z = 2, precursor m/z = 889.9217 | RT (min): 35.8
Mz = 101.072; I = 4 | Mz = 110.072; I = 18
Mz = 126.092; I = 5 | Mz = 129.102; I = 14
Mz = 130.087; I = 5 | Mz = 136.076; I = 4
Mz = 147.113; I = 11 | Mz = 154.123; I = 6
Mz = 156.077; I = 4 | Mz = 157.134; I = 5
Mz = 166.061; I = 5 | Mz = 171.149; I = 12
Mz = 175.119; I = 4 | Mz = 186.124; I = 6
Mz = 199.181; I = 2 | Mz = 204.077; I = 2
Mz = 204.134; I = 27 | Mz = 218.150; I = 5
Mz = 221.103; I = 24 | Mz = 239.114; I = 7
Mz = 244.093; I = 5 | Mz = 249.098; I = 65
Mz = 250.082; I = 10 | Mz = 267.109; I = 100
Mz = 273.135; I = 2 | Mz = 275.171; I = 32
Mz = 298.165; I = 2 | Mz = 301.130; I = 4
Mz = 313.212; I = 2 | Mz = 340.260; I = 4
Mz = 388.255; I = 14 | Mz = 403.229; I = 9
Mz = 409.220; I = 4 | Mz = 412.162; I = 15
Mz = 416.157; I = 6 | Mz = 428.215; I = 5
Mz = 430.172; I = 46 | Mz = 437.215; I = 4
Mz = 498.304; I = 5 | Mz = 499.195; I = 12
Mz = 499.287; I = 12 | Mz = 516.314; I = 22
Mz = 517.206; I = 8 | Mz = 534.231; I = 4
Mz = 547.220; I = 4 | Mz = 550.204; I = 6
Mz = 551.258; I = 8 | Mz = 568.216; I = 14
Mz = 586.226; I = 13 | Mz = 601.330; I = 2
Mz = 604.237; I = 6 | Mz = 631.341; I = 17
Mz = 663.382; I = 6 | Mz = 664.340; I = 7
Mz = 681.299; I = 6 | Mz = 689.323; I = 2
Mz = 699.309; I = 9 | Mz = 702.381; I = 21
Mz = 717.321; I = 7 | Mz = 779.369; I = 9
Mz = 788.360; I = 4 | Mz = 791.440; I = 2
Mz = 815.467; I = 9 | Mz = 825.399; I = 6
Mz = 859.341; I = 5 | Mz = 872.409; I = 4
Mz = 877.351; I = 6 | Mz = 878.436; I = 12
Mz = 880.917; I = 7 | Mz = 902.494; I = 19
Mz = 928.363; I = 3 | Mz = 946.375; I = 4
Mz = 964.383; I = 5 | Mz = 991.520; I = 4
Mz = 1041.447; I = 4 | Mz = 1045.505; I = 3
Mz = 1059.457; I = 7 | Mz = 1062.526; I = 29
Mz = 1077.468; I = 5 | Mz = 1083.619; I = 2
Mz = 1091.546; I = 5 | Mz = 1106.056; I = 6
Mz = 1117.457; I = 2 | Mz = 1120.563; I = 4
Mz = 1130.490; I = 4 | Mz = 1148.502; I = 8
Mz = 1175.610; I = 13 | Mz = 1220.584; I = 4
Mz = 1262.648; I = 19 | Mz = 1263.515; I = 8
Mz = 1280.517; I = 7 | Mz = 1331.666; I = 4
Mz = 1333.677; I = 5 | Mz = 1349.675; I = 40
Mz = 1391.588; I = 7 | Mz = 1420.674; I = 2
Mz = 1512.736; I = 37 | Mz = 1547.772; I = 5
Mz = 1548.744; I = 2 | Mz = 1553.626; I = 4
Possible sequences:
1. EHYSSLC[Carbamidomethyl]SLADQLAGK 99%
Calculated monoisotopic mass: 1777.8305 Da
Error: -0.9 ppm
Bonds covered: 15 of 15
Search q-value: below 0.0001
Protein: Metalloreductase STEAP3 (Steap3, Q8CI59)
Observed mass: 1777.829 Da
Order not fixed by the main ion series: none
Peak labels:
y1 147.113
y2 204.134
y3 275.171
y4 388.255
y5 516.314
y6 631.341
y7 702.381
y8 815.467
y9 902.494
y10 1062.526
y11 1175.610
y12 1262.648
y13 1349.675
y14 1512.736
y15 2+ 825.399
b2 267.109
b3 430.172
b4 517.206
b5 604.237
b6 717.321
b7 877.351
b8 964.383
b9 1077.468
b10 1148.502
b12 1391.588
b14 2+ 788.360
y1-H2O 129.102
y1-NH3 130.087
y2-H2O 186.124
y5-NH3 499.287
y10-NH3 1045.505
y13-H2O 1331.666
b2-H2O 249.098
b3-H2O 412.162
b4-H2O 499.195
b5-H2O 586.226
b6-H2O 699.309
b7-H2O 859.341
b8-H2O 946.375
b9-H2O 1059.457
b10-H2O 1130.490
a2 239.114
a6 689.323
p-H2O 2+ 880.917
int. DQ 244.093
int. HY-CO 273.135
int. HY 301.130
int. LADQ 428.215
imm(Q) 101.072
imm(H) 110.072
imm(Y) 136.076

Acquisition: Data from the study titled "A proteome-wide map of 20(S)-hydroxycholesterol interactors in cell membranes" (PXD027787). The sample was obtained from Mus musculus. Biotinylated probe pulldowns from NIH3T3 cell lysates; on-bead reduction, alkylation and trypsin digestion; C18 stage-tip desalting; TMT6/TMT10 labelling or label-free; Orbitrap Eclipse with real-time search and Q Exactive HF. Recorded for this sample: strain: NIH3T3; material: cell lysate; extract: biotinylated 20(S)-hydroxycholesterol probe pulldown. The peptides come from proteins digested with trypsin. Fragmentation type: HCD.